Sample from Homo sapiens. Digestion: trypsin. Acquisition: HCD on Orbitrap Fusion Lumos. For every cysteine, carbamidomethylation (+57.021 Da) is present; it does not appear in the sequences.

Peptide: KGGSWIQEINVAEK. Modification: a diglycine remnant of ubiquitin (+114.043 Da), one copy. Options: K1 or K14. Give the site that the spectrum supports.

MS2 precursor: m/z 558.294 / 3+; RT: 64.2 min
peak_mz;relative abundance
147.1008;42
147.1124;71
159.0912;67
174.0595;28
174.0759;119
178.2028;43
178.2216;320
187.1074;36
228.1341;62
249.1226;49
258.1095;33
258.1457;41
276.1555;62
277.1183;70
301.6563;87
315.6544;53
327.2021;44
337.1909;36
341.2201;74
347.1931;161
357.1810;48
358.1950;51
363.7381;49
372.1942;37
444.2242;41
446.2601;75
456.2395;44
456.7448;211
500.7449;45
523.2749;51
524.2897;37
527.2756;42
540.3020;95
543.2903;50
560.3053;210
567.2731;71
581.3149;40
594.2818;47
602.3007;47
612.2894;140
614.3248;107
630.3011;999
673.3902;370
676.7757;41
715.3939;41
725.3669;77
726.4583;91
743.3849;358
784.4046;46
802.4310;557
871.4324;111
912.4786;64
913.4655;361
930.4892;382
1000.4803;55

Fits K1, not K14: b5 at 630.3011, y7 at 802.4310 and y8 at 930.4892. Localized to K1: K[GG]GGSWIQEINVAEK.

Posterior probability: 99%
Peak identities: y1 147.1124; Imm-W 159.0912; internal-IN 228.1341; internal-QE 258.1095; y2-H2O 258.1457; y2 276.1555; b5^2+ 315.6544; internal-INV 327.2021; y6^2+ 337.1909; y3 347.1931; b3 357.1810; b6^2+ 372.1942; b4 444.2242; y4 446.2601; y8-H2O^2+ 456.7448; b8^2+ 500.7449; y5 560.3053; a5 602.3007; b5-H2O 612.2894; b5 630.3011; y6 673.3902; a6 715.3939; b6-H2O 725.3669; b6 743.3849; y7 802.4310; b7 871.4324; y8-H2O 912.4786; y8-NH3 913.4655; y8 930.4892; b8 1000.4803